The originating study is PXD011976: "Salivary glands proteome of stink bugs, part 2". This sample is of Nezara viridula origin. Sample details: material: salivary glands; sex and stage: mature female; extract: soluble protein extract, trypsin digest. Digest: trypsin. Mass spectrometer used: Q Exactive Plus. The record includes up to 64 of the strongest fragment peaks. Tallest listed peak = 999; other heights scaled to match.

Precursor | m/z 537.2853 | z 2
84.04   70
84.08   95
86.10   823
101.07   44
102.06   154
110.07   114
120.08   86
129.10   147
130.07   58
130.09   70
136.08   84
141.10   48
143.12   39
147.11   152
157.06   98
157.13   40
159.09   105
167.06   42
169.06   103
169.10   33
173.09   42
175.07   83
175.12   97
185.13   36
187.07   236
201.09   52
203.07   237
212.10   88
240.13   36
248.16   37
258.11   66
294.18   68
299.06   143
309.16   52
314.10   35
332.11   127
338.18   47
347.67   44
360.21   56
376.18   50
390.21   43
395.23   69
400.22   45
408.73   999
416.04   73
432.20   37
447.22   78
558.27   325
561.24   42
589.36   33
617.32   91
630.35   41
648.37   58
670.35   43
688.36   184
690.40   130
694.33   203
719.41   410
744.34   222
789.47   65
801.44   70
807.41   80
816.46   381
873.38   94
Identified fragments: 147.11 -> y1+ +K, 294.18 -> y2+ +F, 395.23 -> y3+ +T, 719.41 -> y6+ +PNL, 360.21 -> y6++, 816.46 -> y7+ +P, 408.73 -> y7++, 187.07 -> b2+ +EG, 258.11 -> b3+ +A, 129.10 -> y1-H2O+, 130.09 -> y1-NH3+, 400.22 -> y7-NH3++, 169.06 -> b2-H2O+, 102.06 -> a1+, 141.10 -> AP-CO internal, 169.10 -> AP internal, 212.10 -> PN internal, 309.16 -> PPN internal, 670.35 -> PPNLTF internal, 84.04 -> imm. E-H2O, 84.08 -> imm. K-NH3, 86.10 -> imm. L/I, 120.08 -> imm. F
Possible identities:
* EGAPPNLTFK	0.99
Mods: none; Chemical formula: C49H76N12O15; Precursor mass error: +0.7 ppm; Share of listed intensity explained: 55%; Cleavages seen: 6 of 9; Protein: DRBM domain-containing protein (NEZAVI_LOCUS9285, A0A9P0HDN6); Precursor neutral mass: 1072.556 Da
Apparently also in the isolation window: SDEWGYYR (2+), giving 175.12 -> y1+, 203.07 -> b2+, 332.11 -> b3+, 338.18 -> y2+, 558.27 -> y4+, 744.34 -> y5+, 873.38 -> y6+